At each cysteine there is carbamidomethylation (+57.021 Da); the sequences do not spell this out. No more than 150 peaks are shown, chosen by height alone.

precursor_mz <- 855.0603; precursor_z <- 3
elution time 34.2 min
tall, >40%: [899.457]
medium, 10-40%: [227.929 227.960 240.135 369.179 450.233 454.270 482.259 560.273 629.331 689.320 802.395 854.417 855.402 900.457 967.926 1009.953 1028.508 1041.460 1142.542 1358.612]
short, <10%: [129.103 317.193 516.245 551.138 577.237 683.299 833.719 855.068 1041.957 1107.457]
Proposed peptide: [Gln->pyro-Glu]-QKEIFAM[Oxidation]DDKSENEPIENEAAR - 99%
PTMs: cyclisation to pyroglutamate on the N-terminus and oxidation on M7 | Molecular formula: C107H167N29O42S | Monoisotopic mass: 2562.1544 Da | Backbone bonds with an ion: 12 of 21 | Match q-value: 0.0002 | Precursor neutral mass: 2562.159 Da
Explained peaks: 240.135 (b2) | 317.193 (y3) | 369.179 (b3) | 450.233 (y8(2+)) | 454.270 (a4) | 482.259 (b4) | 560.273 (y5) | 629.331 (b5) | 689.320 (y6) | 802.395 (y7) | 899.457 (y8) | 900.457 (y8 13C) | 967.926 (y17(2+)) | 1028.508 (y9) | 1041.460 (y18(2+)) | 1041.957 (y18(2+) 13C) | 1142.542 (y10) | 1358.612 (y12)

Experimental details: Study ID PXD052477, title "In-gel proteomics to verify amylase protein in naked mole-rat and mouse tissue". The study covers Mus musculus and Heterocephalus glaber. The sample: extract: in-gel tryptic digest. For digestion, trypsin was used. The instrument in this experiment was Orbitrap Exploris 480; ions were fragmented by HCD.